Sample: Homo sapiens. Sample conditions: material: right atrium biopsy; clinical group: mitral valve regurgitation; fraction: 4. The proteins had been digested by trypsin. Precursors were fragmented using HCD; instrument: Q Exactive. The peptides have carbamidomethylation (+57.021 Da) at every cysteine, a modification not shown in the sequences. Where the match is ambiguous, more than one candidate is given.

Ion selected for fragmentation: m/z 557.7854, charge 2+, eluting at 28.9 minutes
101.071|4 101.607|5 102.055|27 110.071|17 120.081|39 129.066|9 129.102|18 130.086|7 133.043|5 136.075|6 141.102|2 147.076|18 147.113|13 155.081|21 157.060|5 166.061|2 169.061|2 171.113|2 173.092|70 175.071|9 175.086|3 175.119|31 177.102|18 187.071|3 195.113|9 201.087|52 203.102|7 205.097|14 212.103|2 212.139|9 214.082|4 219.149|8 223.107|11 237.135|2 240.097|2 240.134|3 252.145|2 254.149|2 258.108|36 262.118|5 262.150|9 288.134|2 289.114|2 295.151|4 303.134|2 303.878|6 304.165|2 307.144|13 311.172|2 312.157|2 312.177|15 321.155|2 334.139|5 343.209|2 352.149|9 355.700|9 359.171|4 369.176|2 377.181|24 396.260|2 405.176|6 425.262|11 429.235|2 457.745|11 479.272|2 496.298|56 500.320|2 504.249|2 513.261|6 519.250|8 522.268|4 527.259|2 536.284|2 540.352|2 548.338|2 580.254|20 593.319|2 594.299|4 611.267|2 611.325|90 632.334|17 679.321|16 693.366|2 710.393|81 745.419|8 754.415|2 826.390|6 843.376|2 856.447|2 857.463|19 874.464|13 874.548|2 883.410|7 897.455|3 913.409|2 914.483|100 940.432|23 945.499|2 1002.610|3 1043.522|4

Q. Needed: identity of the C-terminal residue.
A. Arginine (R)

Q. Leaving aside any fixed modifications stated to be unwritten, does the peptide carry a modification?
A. No modification to report.

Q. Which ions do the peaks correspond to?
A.
| m/z | ion |
|---|---|
| 102.055 | imm(E) |
| 110.071 | imm(H) |
| 120.081 | imm(F) |
| 169.061 | int. EG-H2O |
| 173.092 | a2 |
| 175.119 | y1 |
| 177.102 | int. GF-CO |
| 187.071 | int. EG |
| 201.087 | b2 |
| 205.097 | int. GF |
| 240.097 | b3-H2O |
| 258.108 | b3 |
| 295.151 | y2-NH3 |
| 304.165 | int. GFV |
| 312.177 | y2 |
| 334.139 | int. EGF |
| 355.700 | y6^2 |
| 377.181 | a4 |
| 405.176 | b4 |
| 425.262 | y3 |
| 429.235 | y7^2 |
| 457.745 | y8^2 |
| 479.272 | y4-NH3 |
| 496.298 | y4 |
| 504.249 | b5 |
| 513.261 | y9-H2O^2 |
| 522.268 | y9^2 |
| 593.319 | y5-H2O |
| 594.299 | y5-NH3 |
| 611.325 | y5 |
| 693.366 | y6-NH3 |
| 710.393 | y6 |
| 857.463 | y7 |
| 897.455 | y8-NH3 |
| 914.483 | y8 |
| 1043.522 | y9 |

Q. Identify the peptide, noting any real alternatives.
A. AEGFVDALHR - almost certain